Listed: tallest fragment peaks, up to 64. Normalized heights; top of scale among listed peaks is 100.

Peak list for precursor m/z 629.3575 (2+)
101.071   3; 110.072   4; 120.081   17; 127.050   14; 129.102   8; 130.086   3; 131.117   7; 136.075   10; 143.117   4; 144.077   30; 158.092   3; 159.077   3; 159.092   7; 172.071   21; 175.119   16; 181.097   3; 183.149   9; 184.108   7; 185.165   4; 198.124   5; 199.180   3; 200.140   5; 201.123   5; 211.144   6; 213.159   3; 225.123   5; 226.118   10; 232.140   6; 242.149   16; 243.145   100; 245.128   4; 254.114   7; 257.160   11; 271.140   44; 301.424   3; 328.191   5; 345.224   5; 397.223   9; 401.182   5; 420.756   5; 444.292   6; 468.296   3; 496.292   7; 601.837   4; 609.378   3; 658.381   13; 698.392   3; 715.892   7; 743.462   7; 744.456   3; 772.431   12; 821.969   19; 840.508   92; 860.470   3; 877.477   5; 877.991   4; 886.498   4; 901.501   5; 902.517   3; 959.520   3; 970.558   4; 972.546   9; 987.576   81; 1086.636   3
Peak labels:
ion	m/z
y1 +R	175.119
y2 +G	232.140
y3 +L	345.224
y4 +V	444.292
y6 +IW	743.462
y7 +P	840.508
y7++	420.756
y8 +F	987.576
y9 +V	1086.636
b1 +(cam)-N	172.071
b2 +V	271.140
y1-NH3	158.092
y8-NH3	970.558
b2-NH3	254.114
b3-NH3	401.182
a1	144.077
a2	243.145
internal PI-CO	183.149
internal VL-CO	185.165
internal PI	211.144
internal VL	213.159
internal FP	245.128
internal PIW	397.223
internal PIWV	496.292
internal PIWVL	609.378
imm. F	120.081
imm. W	159.092
Possible sequences:
#1 (cam)-NVFPIWVLGR | leaning

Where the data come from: The analysed material came from Equus caballus. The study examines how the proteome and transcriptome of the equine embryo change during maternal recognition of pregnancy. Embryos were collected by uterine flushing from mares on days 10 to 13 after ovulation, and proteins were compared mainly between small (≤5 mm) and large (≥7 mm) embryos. The digest was prepared with trypsin. Peptides were fragmented with HCD and the spectra were recorded on Q Exactive HF.